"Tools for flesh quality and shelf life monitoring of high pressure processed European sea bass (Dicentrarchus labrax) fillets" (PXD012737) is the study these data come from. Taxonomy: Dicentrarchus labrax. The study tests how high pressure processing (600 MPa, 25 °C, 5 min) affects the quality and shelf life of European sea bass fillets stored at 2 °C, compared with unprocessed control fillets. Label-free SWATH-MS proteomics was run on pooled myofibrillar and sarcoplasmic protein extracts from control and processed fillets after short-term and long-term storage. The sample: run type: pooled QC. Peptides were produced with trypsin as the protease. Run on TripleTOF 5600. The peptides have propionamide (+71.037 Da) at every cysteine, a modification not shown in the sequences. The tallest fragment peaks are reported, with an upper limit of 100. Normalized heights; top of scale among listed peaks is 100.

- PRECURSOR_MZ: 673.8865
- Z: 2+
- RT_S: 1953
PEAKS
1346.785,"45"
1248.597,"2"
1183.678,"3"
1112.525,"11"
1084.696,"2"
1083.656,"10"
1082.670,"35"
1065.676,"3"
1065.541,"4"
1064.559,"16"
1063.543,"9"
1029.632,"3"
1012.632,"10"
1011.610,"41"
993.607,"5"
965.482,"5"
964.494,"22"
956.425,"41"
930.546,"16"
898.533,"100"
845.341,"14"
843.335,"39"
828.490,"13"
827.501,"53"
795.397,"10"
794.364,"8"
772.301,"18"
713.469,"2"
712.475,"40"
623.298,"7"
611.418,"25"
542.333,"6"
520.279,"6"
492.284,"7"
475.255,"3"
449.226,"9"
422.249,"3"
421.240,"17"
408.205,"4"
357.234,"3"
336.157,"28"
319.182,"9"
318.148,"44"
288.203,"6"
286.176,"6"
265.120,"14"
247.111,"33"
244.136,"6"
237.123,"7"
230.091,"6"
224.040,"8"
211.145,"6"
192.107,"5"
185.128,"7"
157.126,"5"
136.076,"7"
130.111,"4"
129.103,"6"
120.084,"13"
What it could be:
  YTAIADTPLLIR 99%
Monoisotopic mass: 1345.7606 Da
Error: -1.6 ppm
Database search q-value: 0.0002
From protein: Nebulin (NEB, A0A8C4F3W3)
Location: 4905-4916
Observed mass: 1345.758 Da
Order not shown by the fragments: Y1-T2, P8-L10, I11-R12
Identified fragments:
136.076 → imm. Y
185.128 → internal AI
211.145 → internal PL
237.123 → a2
247.111 → b2-H2O
265.120 → b2
286.176 → internal TAI
288.203 → y2
318.148 → b3-H2O
336.157 → b3
492.284 → a5
520.279 → b5
611.418 → y5
712.475 → y6
827.501 → y7
898.533 → y8
993.607 → y9-H2O
1011.610 → y9
1082.670 → y10